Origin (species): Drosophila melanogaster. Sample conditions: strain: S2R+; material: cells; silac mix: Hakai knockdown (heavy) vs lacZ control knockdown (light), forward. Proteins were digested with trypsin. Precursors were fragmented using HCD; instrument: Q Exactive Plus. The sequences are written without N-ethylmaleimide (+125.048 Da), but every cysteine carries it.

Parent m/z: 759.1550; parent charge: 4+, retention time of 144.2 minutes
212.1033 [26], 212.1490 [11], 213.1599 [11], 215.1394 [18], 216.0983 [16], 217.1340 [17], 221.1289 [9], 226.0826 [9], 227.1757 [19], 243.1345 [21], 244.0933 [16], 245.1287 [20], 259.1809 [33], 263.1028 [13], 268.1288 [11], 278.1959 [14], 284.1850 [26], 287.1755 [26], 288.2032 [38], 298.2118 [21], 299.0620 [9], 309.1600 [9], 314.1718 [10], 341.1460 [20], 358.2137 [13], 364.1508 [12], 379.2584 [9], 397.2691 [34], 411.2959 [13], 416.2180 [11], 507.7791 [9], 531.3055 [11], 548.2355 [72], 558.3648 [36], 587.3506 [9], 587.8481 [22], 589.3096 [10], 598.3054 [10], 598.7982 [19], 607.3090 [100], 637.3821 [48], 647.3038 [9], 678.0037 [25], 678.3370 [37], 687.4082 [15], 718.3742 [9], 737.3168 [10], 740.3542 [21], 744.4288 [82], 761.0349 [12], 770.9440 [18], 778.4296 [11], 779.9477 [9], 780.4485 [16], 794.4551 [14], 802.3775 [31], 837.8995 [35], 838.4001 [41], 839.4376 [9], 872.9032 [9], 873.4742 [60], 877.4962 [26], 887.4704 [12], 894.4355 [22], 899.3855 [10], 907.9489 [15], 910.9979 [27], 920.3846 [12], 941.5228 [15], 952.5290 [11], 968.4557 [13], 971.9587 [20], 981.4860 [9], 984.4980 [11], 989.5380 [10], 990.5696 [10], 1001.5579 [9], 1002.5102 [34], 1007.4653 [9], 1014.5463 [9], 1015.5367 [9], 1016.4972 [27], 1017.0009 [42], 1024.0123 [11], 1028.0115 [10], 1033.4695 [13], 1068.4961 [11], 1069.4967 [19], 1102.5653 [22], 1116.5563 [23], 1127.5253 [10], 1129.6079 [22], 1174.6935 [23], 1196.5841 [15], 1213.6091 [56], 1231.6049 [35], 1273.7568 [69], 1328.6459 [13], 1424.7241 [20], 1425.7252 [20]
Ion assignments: y2 +IR(+10) at 298.2118, y3 +I at 411.2959, y4 +F at 558.3648, y5 +E at 687.4082, y6 +G at 744.4288, y7 +E at 873.4742, y8 +E at 1002.5102, y9 +N at 1116.5563, y10 +P at 1213.6091, y10^2 at 607.3090, y11 +D at 1328.6459, b2 +FK(+8) at 284.1850, b3 +L at 397.2691, b9^2 at 531.3055, b10 +I at 1174.6935, b10^2 at 587.8481, b11 +V at 1273.7568, b11^2 at 637.3821, b14^2 +PST at 779.9477, b16^2 +FD at 910.9979, y8-H2O at 984.4980, y10-NH3 at 1196.5841, y10-H2O^2 at 598.3054, y10-NH3^2 at 598.7982, b3-H2O at 379.2584, b14-H2O^2 at 770.9440, internal-PNE at 341.1460, internal-TFD at 364.1508, internal-PSTFD at 548.2355, b14^2 isotope at 780.4485
Best match: FK(+8)LPPGHYLIVPSTFDPNEEGEFIIR(+10), very high, 99%
Mods: a heavy SILAC label on K2 and a heavy SILAC label on R26; Theoretical neutral mass: 3032.5767 Da; Share of listed intensity explained: 44%; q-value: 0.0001; Precursor neutral mass: 3032.591 Da